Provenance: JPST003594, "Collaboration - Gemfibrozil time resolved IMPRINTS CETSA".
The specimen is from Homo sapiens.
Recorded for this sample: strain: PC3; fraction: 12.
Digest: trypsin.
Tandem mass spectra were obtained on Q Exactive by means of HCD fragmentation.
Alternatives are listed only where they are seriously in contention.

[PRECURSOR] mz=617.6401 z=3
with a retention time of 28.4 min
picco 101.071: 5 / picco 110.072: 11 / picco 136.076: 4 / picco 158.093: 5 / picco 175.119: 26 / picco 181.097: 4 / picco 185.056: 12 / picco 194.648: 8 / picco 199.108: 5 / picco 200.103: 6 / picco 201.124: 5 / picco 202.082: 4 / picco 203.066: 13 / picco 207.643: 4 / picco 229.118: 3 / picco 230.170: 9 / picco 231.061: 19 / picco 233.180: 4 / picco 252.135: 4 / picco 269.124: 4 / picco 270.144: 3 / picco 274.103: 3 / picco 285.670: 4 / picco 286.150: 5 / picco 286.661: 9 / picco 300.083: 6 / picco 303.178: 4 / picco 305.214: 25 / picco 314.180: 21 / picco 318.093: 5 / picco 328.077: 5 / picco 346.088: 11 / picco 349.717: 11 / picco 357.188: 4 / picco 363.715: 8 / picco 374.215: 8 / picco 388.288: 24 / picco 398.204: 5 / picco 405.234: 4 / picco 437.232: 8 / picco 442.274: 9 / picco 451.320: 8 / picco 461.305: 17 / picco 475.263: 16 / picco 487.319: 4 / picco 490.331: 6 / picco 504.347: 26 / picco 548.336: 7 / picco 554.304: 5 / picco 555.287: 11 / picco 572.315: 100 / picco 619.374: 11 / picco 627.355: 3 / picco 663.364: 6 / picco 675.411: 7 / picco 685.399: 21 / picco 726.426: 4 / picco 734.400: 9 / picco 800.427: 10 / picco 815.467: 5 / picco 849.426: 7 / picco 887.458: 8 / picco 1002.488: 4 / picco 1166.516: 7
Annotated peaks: 175.119 = y1 | 303.178 = y2 | 374.215 = y3 | 475.263 = y4 | 572.315 = y5 | 286.661 = y5++ | 685.399 = y6 | 800.427 = y7 | 887.458 = y8 | 1002.488 = y9 | 504.347 = b2 | 619.374 = b3 | 734.400 = b4 | 849.426 = b5 | 1166.516 = b8 | 158.093 = y1-NH3 | 286.150 = y2-NH3 | 357.188 = y3-NH3 | 554.304 = y5-H2O | 555.287 = y5-NH3 | 487.319 = b2-NH3 | 181.097 = int. PT-H2O | 185.056 = int. DS-H2O | 199.108 = int. PT | 200.103 = int. AQ | 201.124 = int. DI-CO | 203.066 = int. DS | 229.118 = int. DI | 231.061 = int. DD | 252.135 = int. PTA-H2O | 270.144 = int. PTA | 300.083 = int. DDS-H2O | 318.093 = int. DDS | 346.088 = int. DDD | 398.204 = int. PTAQ | 548.336 = int. K(tmtpro)D | 663.364 = int. K(tmtpro)DD | 101.071 = imm(Q) | 305.214 = cleaved tag
Potential peptides:
1) AK(tmtpro)DDDDSDIPTAQR, secure
Modified residues: a TMTpro tag on K2
Chemical formula: C69[13C]7H124N20[15N]2O31
Calculated mass: 1849.8978 Da
Error: +0.3 ppm
Explained intensity: 69%
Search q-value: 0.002
Order taken from the database: A1-K2